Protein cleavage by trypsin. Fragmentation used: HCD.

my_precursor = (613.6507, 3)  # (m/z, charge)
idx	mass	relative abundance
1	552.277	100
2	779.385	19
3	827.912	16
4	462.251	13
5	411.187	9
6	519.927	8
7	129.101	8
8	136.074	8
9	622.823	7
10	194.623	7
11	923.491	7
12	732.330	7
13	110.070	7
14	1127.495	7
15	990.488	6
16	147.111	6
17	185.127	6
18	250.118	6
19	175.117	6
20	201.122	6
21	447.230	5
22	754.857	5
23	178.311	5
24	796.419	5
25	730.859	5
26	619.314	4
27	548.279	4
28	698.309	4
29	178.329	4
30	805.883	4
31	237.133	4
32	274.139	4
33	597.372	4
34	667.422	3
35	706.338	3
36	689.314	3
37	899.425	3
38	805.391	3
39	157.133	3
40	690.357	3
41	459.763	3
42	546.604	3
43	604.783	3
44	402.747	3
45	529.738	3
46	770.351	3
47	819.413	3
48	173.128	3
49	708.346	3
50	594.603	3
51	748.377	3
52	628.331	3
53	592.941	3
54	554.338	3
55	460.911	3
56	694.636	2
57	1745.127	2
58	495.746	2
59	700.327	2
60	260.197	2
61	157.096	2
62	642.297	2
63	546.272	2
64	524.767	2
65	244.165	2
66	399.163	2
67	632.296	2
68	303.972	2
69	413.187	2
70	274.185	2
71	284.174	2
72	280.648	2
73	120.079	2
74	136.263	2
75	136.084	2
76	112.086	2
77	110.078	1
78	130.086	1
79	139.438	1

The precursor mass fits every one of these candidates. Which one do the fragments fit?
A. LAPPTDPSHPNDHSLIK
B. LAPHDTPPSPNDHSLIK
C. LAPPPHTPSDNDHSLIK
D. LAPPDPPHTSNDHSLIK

A
Matched b and y ions: 10 for A, 8 for B, 7 for C and 7 for D.

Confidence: 99%
Identified fragments: y15^3 (552.277), b8 (779.385), y15^2 (827.912), y8^2 (462.251), internal PPTD (411.187), y14^3 (519.927), y1-H2O (129.101), y11^2 (622.823), y8 (923.491), Imm-H (110.070), y1 (147.111), b2 (185.127), y13^2 (730.859), y5 (597.372), a2 (157.133), y2 (260.197), y1-NH3 (130.086)